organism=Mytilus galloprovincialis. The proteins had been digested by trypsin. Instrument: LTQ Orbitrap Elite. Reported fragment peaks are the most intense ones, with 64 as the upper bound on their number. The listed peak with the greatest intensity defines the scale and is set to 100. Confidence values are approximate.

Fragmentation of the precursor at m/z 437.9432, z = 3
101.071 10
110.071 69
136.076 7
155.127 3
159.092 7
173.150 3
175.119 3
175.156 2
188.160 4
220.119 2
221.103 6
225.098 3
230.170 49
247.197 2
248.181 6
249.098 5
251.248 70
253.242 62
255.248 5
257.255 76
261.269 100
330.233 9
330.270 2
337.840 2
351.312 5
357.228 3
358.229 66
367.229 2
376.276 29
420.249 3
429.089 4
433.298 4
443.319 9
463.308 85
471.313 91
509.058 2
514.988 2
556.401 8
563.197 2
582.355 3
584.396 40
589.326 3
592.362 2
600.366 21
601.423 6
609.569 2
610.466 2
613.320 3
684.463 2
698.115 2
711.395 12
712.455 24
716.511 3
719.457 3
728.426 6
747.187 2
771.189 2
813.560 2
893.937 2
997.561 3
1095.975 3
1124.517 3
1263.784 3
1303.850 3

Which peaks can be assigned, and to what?
376.276 [y1]; 463.308 [y2]; 600.366 [y3]; 728.426 [y4]; 358.229 [b1]; 471.313 [b2]; 584.396 [b3]; 712.455 [b4]; 582.355 [y3-H2O]; 711.395 [y4-NH3]; 330.233 [a1]; 443.319 [a2]; 556.401 [a3]; 684.463 [a4]; 225.098 [internal HS]; 101.071 [immonium Q]; 110.071 [immonium H]; 230.170 [intact tag]

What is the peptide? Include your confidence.
(+229.16)-QLIQHSK(+229.16)
How sure: 99%

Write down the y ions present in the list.
y1, y2, y3 and y4.